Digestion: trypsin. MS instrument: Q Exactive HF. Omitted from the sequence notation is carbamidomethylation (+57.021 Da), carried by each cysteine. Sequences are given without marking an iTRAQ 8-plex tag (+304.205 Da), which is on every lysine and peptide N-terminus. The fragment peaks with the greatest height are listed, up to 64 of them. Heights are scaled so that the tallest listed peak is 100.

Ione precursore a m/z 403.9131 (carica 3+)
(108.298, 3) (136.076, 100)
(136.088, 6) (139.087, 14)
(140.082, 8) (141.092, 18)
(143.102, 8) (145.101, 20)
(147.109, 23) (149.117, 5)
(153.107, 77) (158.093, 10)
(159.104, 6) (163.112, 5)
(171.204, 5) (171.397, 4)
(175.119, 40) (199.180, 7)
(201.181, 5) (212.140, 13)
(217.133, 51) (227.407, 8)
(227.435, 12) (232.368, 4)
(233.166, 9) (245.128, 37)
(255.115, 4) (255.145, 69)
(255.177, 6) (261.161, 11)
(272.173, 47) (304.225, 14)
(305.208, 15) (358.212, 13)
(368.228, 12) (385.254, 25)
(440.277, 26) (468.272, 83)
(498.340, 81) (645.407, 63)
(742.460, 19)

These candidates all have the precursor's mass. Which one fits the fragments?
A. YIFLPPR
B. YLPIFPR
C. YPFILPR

Option: C; peptide: YPFILPR. Matches among the b and y ions: 4 for A, 4 for B and 7 for C.

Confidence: 0.99
Identified fragments: y(1) = 175.119, y(2) = 272.173, y(3) = 385.254, y(4) = 498.340, y(5) = 645.407, y(6) = 742.460, b(1) = 468.272, y(1)-NH3 = 158.093, y(2)-NH3 = 255.145, y(3)-NH3 = 368.228, a(1) = 440.277, int. PF-CO = 217.133, int. FI-CO = 233.166, int. PF = 245.128, int. FI = 261.161, int. PFI = 358.212, Imm-Y = 136.076